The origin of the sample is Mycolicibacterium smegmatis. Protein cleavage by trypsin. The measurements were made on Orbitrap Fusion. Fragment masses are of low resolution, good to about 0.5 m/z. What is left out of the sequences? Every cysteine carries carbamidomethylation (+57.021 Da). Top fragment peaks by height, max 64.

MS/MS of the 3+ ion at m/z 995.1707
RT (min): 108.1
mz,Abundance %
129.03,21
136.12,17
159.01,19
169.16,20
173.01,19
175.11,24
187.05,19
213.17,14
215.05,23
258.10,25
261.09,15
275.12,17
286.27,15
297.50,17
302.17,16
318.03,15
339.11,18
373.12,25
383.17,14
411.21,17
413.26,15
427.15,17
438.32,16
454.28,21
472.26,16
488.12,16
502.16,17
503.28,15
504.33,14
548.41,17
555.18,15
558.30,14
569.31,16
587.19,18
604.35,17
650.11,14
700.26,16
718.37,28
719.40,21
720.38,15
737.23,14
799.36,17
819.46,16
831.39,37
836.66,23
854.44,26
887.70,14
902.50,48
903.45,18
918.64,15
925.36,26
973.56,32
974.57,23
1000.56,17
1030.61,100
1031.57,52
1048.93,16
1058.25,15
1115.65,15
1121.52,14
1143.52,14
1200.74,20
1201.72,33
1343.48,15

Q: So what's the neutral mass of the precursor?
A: By the relation M = (m/z − 1.00728) × 3, M is 2982.490 Da.

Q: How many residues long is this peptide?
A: It has 32 residues.

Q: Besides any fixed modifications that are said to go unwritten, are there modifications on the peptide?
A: No, none to report.

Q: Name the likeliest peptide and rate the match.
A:
- VDADADPAVAGLLGCGVMAGIGAAINTGAVTR - firm, 99%

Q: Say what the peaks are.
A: y1 at 175.11, a2 at 187.05, b2 at 215.05, a3 or y2-H2O at 258.10, b3 at 286.27, a4 at 373.12, b4-H2O at 383.17, b5 at 472.26, y5 at 503.28, b6-H2O at 569.31, b6 at 587.19, y6 at 604.35, y7 at 718.37, b8-H2O at 737.23, y8 at 831.39, b9 at 854.44, y9 at 902.50, y9 13C at 903.45, b10 at 925.36, y10 at 973.56, y10 13C at 974.57, y11 at 1030.61, y11 13C at 1031.57, y12 at 1143.52, y13 at 1200.74

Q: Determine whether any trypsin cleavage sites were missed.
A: No missed cleavages.

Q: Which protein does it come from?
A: Zinc-dependent alcohol dehydrogenase AdhE2 (adhE2, I7GBX4), residues 148 to 179.

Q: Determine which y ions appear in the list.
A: y1, y5, y6, y7, y8, y9, y10, y11, y12 and y13.